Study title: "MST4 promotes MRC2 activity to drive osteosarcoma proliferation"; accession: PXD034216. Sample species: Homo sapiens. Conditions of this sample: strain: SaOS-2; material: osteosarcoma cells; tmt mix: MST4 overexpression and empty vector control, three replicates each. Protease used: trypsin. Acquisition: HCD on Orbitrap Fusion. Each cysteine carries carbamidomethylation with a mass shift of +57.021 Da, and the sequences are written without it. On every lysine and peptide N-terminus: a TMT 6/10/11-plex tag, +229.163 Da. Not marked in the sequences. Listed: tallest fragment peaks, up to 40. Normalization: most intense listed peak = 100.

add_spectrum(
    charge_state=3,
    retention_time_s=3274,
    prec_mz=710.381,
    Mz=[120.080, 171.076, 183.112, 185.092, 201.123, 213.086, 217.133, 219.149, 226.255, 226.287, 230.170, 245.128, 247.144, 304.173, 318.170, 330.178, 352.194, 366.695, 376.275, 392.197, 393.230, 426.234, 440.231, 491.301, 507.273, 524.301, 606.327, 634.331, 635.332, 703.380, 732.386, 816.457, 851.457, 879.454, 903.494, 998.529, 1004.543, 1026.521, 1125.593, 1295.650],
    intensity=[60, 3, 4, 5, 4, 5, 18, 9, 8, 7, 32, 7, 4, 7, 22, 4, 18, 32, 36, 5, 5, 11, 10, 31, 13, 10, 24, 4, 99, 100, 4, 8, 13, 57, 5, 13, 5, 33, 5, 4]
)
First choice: YNQPFFVTSLPDDK, 99%
Modifications: only the fixed ones
Chemical formula: C94[13C]8H151N19[15N]2O28
Matched intensity: 84%
Bonds covered: 13 of 13
Source protein: Tripeptidyl-peptidase 2 (TPP2, P29144)
Position in protein: 945-958
Organism: Homo sapiens
Measured neutral mass: 2128.121 Da
Peaks accounted for:
- 703.38: y4
- 635.33: b3
- 120.08: imm. F
- 879.45: b5
- 376.28: y1
- 1026.52: b6
- 230.17: cleaved tag
- 491.30: y2
- 606.33: y3
- 217.13: int. PF-CO
- 352.19: y4^2+
- 998.53: a6
- 851.46: a5
- 507.27: b2
- 219.15: int. FV-CO
- 816.46: y5
- 245.13: int. PF
- 1125.59: b7
- 1004.54: y7
- 392.20: int. PFF
- 185.09: int. PD-CO
- 213.09: int. PD
- 393.23: b1
- 903.49: y6
- 1295.65: b9-H2O
- 183.11: int. VT-H2O
- 247.14: int. FV
- 732.39: b4
- 201.12: int. VT